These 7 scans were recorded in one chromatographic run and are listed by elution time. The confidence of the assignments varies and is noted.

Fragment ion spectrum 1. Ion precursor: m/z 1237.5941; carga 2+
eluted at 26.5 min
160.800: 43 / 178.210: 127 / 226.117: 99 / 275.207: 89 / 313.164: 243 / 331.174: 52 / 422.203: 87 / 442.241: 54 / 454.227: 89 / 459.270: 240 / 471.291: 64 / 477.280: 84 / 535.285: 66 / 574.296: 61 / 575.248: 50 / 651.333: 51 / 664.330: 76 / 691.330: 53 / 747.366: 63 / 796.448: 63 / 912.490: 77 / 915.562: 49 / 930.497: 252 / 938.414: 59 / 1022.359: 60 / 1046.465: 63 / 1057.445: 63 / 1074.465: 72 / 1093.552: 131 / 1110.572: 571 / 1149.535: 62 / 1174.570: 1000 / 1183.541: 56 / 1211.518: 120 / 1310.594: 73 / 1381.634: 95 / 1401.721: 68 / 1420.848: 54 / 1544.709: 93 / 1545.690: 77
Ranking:
1) FGGATGNFNAHHVAYPQIDW[+15.9949]KK - 0.40
Observed mass: 2473.174 Da
Interpreted peaks:
160.800: 43 = unknown / 178.210: 127 = unknown / 226.117: 99 = unknown / 275.207: 89 = y2 / 313.164: 243 = unknown / 331.174: 52 = unknown / 422.203: 87 = unknown / 442.241: 54 = unknown / 454.227: 89 = PQID internal / 459.270: 240 = y3-H2O / 471.291: 64 = unknown / 477.280: 84 = y3 / 535.285: 66 = unknown / 574.296: 61 = y4-H2O / 575.248: 50 = unknown / 651.333: 51 = unknown / 664.330: 76 = unknown / 691.330: 53 = b14²⁺ / 747.366: 63 = unknown / 796.448: 63 = unknown / 912.490: 77 = y7-H2O / 915.562: 49 = unknown / 930.497: 252 = y7 / 938.414: 59 = unknown / 1022.359: 60 = unknown / 1046.465: 63 = unknown / 1057.445: 63 = b11-NH3 / 1074.465: 72 = b11 / 1093.552: 131 = y8 / 1110.572: 571 = unknown / 1149.535: 62 = unknown / 1174.570: 1000 = unknown / 1183.541: 56 = a12 / 1211.518: 120 = b12 / 1310.594: 73 = b13 / 1381.634: 95 = b14 / 1401.721: 68 = unknown / 1420.848: 54 = unknown / 1544.709: 93 = b15 / 1545.690: 77 = unknown

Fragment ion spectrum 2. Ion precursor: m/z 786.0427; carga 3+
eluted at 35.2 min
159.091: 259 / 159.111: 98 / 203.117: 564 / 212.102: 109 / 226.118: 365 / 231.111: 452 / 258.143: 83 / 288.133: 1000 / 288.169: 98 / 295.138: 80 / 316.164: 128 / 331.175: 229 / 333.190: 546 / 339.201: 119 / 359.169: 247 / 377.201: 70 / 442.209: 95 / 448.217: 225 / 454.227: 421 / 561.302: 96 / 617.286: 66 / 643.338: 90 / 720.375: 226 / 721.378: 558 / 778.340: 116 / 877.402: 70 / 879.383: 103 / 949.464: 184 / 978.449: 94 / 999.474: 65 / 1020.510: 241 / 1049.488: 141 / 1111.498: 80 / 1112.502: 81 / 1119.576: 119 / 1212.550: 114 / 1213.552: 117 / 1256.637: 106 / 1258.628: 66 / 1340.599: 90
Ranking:
1) [+26.0157]-FGGATGNFNAHHVAYPQIDWK - 0.90
Precursor error: -5.2 ppm
Share of listed intensity explained: 70%
From protein: Adenylosuccinate lyase (Fjoh_5015, A5F9V7)
Observed mass: 2355.106 Da
Interpreted peaks:
159.091: 259 = imm(W) / 159.111: 98 = unknown / 203.117: 564 = a2 / 212.102: 109 = unknown / 226.118: 365 = PQ internal / 231.111: 452 = b2 / 258.143: 83 = unknown / 288.133: 1000 = b3 / 288.169: 98 = unknown / 295.138: 80 = unknown / 316.164: 128 = y2-NH3 / 331.175: 229 = a4 / 333.190: 546 = y2 / 339.201: 119 = PQI internal / 359.169: 247 = b4 / 377.201: 70 = unknown / 442.209: 95 = b5-H2O / 448.217: 225 = y3 / 454.227: 421 = PQID internal / 561.302: 96 = y4 / 617.286: 66 = unknown / 643.338: 90 = unknown / 720.375: 226 = unknown / 721.378: 558 = unknown / 778.340: 116 = b8 / 877.402: 70 = unknown / 879.383: 103 = unknown / 949.464: 184 = y7 / 978.449: 94 = unknown / 999.474: 65 = y17²⁺ / 1020.510: 241 = y8 / 1049.488: 141 = unknown / 1111.498: 80 = unknown / 1112.502: 81 = unknown / 1119.576: 119 = y9 / 1212.550: 114 = unknown / 1213.552: 117 = unknown / 1256.637: 106 = y10 / 1258.628: 66 = unknown / 1340.599: 90 = unknown

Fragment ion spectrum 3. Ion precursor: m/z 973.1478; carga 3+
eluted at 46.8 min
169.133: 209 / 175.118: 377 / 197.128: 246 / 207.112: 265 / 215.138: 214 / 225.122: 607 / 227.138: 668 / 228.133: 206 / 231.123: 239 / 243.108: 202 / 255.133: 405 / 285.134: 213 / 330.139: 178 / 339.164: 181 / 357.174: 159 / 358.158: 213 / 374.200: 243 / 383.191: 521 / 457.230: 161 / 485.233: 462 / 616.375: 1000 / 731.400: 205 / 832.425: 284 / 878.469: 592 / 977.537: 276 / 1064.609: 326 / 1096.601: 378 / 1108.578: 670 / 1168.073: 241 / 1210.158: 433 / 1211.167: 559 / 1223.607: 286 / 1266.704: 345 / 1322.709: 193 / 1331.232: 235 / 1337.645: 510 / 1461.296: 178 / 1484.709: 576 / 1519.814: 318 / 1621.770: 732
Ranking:
1) [+42.0106]-LSNQVVEEVQKHFNDMVFDTVIQR - 0.90
Precursor error: -7.7 ppm
Share of listed intensity explained: 56%
From protein: Cobyrinic acid a,c-diamide synthase (Fjoh_0202, A5FNH7)
Observed mass: 2916.422 Da
Interpreted peaks:
169.133: 209 = unknown / 175.118: 377 = y1 / 197.128: 246 = unknown / 207.112: 265 = unknown / 215.138: 214 = a2 / 225.122: 607 = b2-H2O / 227.138: 668 = unknown / 228.133: 206 = QV internal / 231.123: 239 = unknown / 243.108: 202 = NQ internal / 255.133: 405 = unknown / 285.134: 213 = HF internal / 330.139: 178 = SNQ internal / 339.164: 181 = b3-H2O / 357.174: 159 = b3 / 358.158: 213 = VEE internal / 374.200: 243 = unknown / 383.191: 521 = unknown / 457.230: 161 = VVEE internal / 485.233: 462 = b4 / 616.375: 1000 = y5 / 731.400: 205 = y6 / 832.425: 284 = unknown / 878.469: 592 = y7 / 977.537: 276 = y8 / 1064.609: 326 = unknown / 1096.601: 378 = unknown / 1108.578: 670 = y9 / 1168.073: 241 = unknown / 1210.158: 433 = unknown / 1211.167: 559 = unknown / 1223.607: 286 = y10 / 1266.704: 345 = unknown / 1322.709: 193 = unknown / 1331.232: 235 = unknown / 1337.645: 510 = y11 / 1461.296: 178 = unknown / 1484.709: 576 = y12 / 1519.814: 318 = unknown / 1621.770: 732 = y13

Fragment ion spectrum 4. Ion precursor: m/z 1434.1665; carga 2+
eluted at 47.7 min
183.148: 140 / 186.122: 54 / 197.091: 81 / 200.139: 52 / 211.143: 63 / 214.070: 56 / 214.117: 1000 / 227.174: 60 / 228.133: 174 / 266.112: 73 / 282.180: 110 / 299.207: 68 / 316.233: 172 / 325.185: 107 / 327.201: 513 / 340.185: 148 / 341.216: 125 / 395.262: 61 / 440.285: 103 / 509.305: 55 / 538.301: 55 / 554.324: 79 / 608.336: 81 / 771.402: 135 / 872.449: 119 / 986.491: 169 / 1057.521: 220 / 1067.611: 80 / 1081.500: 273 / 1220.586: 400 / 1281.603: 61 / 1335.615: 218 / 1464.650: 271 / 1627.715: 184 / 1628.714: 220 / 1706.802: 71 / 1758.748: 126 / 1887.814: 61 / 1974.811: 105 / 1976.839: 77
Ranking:
1) VNIINPIESEMYEDYANTYYELR[+28.0313] - 0.90
Precursor error: -6.5 ppm
Share of listed intensity explained: 84%
From protein: Phosphate acetyltransferase (Fjoh_3529, A5FE25)
Observed mass: 2866.318 Da
Interpreted peaks:
183.148: 140 = PI-CO internal / 186.122: 54 = a2 / 197.091: 81 = b2-NH3 / 200.139: 52 = NI-CO internal / 211.143: 63 = PI internal / 214.070: 56 = unknown / 214.117: 1000 = b2 / 227.174: 60 = II internal / 228.133: 174 = NI internal / 266.112: 73 = unknown / 282.180: 110 = unknown / 299.207: 68 = a3 / 316.233: 172 = y2 / 325.185: 107 = INP internal / 327.201: 513 = b3 / 340.185: 148 = PIE internal / 341.216: 125 = NII internal / 395.262: 61 = unknown / 440.285: 103 = b4 / 509.305: 55 = unknown / 538.301: 55 = unknown / 554.324: 79 = b5 / 608.336: 81 = y4 / 771.402: 135 = y5 / 872.449: 119 = y6 / 986.491: 169 = y7 / 1057.521: 220 = y8 / 1067.611: 80 = unknown / 1081.500: 273 = unknown / 1220.586: 400 = y9 / 1281.603: 61 = unknown / 1335.615: 218 = y10 / 1464.650: 271 = y11 / 1627.715: 184 = y12 / 1628.714: 220 = y12 isotope / 1706.802: 71 = unknown / 1758.748: 126 = y13 / 1887.814: 61 = y14 / 1974.811: 105 = y15 / 1976.839: 77 = unknown

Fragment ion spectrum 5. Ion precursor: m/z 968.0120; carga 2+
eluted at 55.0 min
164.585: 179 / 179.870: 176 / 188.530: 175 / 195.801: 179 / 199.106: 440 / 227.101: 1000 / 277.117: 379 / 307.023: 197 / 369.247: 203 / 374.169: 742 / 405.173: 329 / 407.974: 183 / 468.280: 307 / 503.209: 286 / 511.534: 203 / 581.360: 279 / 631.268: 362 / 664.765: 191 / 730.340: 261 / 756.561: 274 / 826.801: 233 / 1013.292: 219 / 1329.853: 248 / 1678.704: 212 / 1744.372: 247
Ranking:
1) [+26.0157]-EAFEQVYMPSLVALIAK - 0.40
Observed mass: 1934.009 Da
Interpreted peaks:
164.585: 179 = unknown / 179.870: 176 = unknown / 188.530: 175 = unknown / 195.801: 179 = unknown / 199.106: 440 = a2 / 227.101: 1000 = b2 / 277.117: 379 = FE internal / 307.023: 197 = unknown / 369.247: 203 = ALIA internal / 374.169: 742 = b3 / 405.173: 329 = FEQ internal / 407.974: 183 = unknown / 468.280: 307 = PSLVA internal / 503.209: 286 = b4 / 511.534: 203 = unknown / 581.360: 279 = PSLVAL internal / 631.268: 362 = b5 / 664.765: 191 = unknown / 730.340: 261 = b6 / 756.561: 274 = unknown / 826.801: 233 = unknown / 1013.292: 219 = unknown / 1329.853: 248 = unknown / 1678.704: 212 = unknown / 1744.372: 247 = unknown

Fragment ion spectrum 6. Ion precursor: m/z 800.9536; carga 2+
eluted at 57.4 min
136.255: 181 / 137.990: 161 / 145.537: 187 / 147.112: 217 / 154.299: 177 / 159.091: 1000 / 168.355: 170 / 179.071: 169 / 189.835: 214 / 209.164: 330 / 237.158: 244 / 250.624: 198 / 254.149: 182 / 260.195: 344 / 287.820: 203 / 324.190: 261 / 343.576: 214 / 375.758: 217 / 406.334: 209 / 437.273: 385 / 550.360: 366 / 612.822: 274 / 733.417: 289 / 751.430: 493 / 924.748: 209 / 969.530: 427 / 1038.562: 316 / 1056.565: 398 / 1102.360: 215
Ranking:
1) [+26.0157]-PLSIINSFASWVLK - 0.90
Precursor error: -6.1 ppm
Share of listed intensity explained: 61%
From protein: GH3 auxin-responsive promoter (Fjoh_1713, A5FJ81)
Observed mass: 1599.893 Da
Interpreted peaks:
136.255: 181 = unknown / 137.990: 161 = unknown / 145.537: 187 = unknown / 147.112: 217 = y1 / 154.299: 177 = unknown / 159.091: 1000 = imm(W) / 168.355: 170 = unknown / 179.071: 169 = unknown / 189.835: 214 = unknown / 209.164: 330 = a2 / 237.158: 244 = b2 / 250.624: 198 = unknown / 254.149: 182 = unknown / 260.195: 344 = y2 / 287.820: 203 = unknown / 324.190: 261 = b3 / 343.576: 214 = unknown / 375.758: 217 = unknown / 406.334: 209 = unknown / 437.273: 385 = b4 / 550.360: 366 = b5 / 612.822: 274 = unknown / 733.417: 289 = b7-H2O / 751.430: 493 = b7 / 924.748: 209 = unknown / 969.530: 427 = b9 / 1038.562: 316 = b10-H2O / 1056.565: 398 = b10 / 1102.360: 215 = unknown

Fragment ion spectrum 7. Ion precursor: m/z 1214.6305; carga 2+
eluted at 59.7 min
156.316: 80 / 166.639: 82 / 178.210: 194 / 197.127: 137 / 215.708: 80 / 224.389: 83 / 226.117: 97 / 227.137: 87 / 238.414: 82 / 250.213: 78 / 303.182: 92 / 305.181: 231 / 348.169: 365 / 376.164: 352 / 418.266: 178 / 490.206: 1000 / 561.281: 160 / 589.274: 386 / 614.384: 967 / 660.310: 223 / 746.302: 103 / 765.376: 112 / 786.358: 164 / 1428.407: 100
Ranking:
1) [+26.0157]-YWNVAGSLYFFGQAAIPVITGK - 0.40
Observed mass: 2427.246 Da
Interpreted peaks:
156.316: 80 = unknown / 166.639: 82 = unknown / 178.210: 194 = unknown / 197.127: 137 = PV internal / 215.708: 80 = unknown / 224.389: 83 = unknown / 226.117: 97 = unknown / 227.137: 87 = unknown / 238.414: 82 = unknown / 250.213: 78 = unknown / 303.182: 92 = unknown / 305.181: 231 = y3 / 348.169: 365 = a2 / 376.164: 352 = b2 / 418.266: 178 = y4 / 490.206: 1000 = b3 / 561.281: 160 = a4 / 589.274: 386 = b4 / 614.384: 967 = y6 / 660.310: 223 = b5 / 746.302: 103 = unknown / 765.376: 112 = unknown / 786.358: 164 = b7-H2O / 1428.407: 100 = unknown

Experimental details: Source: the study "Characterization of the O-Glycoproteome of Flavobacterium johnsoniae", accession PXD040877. The biological material was derived from Flavobacterium johnsoniae UW101. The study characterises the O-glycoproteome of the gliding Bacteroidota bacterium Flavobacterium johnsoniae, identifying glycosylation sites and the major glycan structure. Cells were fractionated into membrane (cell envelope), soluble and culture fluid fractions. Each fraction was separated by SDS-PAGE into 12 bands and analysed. Proteins were subjected to digestion with trypsin. Spectra were acquired on Orbitrap Fusion Lumos.